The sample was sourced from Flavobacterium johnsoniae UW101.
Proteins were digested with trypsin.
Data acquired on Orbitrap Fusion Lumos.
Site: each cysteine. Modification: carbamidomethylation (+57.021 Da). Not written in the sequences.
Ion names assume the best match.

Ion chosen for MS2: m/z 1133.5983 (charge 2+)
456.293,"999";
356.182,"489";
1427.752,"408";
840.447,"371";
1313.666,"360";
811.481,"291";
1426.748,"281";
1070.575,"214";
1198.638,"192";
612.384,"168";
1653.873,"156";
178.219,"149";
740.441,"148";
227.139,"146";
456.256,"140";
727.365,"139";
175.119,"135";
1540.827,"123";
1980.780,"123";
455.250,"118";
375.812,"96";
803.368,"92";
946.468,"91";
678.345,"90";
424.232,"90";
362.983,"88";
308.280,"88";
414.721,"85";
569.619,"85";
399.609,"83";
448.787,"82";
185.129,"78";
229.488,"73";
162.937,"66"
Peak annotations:
y1: 175.119
y4: 456.293
y6: 612.384
y7: 740.441
y8: 811.481
y10: 1070.575
y11: 1198.638
y12: 1313.666
y13: 1426.748
y15: 1653.873
b2: 227.139
b3: 356.182
b4: 455.250
b7: 727.365
b8: 840.447
internal-LA: 185.129
y13 13C: 1427.752
Best match: [+42.0106]-LAEVSANIIDQCVAQGVPLAR [probable, 85%]
Chemical formula: C97H164N28O32S
Mass error: +1.5 ppm
Explained intensity: 74%
From protein: succinate dehydrogenase (Fjoh_0676, A5FM52)
Protein positions: 116-136
Taxon: Flavobacterium johnsoniae
Precursor neutral mass: 2265.182 Da